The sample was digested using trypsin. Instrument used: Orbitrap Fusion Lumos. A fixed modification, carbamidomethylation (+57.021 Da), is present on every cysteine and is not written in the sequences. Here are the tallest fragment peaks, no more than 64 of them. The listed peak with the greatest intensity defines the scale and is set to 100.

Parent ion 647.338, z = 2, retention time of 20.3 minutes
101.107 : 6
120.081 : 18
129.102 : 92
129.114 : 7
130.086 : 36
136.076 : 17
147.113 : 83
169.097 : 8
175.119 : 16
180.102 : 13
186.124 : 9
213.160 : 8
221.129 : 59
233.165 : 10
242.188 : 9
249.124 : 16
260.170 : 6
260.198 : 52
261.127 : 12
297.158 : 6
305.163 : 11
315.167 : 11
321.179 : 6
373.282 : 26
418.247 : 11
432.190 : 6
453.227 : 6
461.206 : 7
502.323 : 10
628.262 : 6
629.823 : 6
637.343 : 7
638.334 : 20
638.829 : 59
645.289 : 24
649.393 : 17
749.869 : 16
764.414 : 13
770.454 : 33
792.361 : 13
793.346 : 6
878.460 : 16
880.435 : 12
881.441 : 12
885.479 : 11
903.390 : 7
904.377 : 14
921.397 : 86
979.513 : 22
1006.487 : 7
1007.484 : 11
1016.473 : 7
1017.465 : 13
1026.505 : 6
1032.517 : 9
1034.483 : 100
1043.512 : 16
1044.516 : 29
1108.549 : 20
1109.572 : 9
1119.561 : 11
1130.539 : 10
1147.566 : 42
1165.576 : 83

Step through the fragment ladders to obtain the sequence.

Precursor m/z = 647.338, charge = 2+, neutral mass = 1292.661 Da.

Reading from the C-terminal end, the y series starts at water plus a proton (19.018):
y1 147.113: +128.095 = K
y2 260.198: +113.085 = L/I
y3 373.282: +113.084 = L/I
y4 502.323: +129.041 = E
y5 649.393: +147.070 = F
y6 764.414: +115.021 = D
y7 878.460: +114.046 = N
y8 979.513: +101.053 = T
y9 1108.549: +129.036 = E
y10 1165.576: +57.027 = G
Step from the final y ion to the whole peptide (MH+): 128.09 = K

From a start of one proton (1.007), the b ions read from the N-terminal end:
b2 186.124: +185.117 = a gap that may be G + K (this step gives no order)
b3 315.167: +129.043 = E
b? 645.289: +330.122 = a gap, not read here
b? 792.361: +147.072 = F
b? 921.397: +129.036 = E
b? 1034.483: +113.086 = L/I
b? 1147.566: +113.083 = L/I
Step from the final b ion to the whole peptide (MH+ - H2O): 128.09 = K

KGETNDFELLK, calculated mass 1292.661 Da, is the peptide that was matched. These steps cannot tell L from I.

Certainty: very high
What each peak is:
101.107: a1
120.081: Imm-F
129.102: y1-H2O
130.086: y1-NH3
147.113: y1
169.097: b2-NH3
186.124: b2
242.188: y2-H2O
260.198: y2
297.158: b3-H2O
315.167: b3
373.282: y3
461.206: b8^2
502.323: y4
628.262: b6-NH3
638.334: p-H2O^2
638.829: p-NH3^2
645.289: b6
649.393: y5
764.414: y6
792.361: b7
878.460: y7
903.390: b8-H2O
904.377: b8-NH3
921.397: b8
979.513: y8
1006.487: a9
1016.473: b9-H2O
1017.465: b9-NH3
1034.483: b9
1108.549: y9
1130.539: b10-NH3
1147.566: b10
1165.576: y10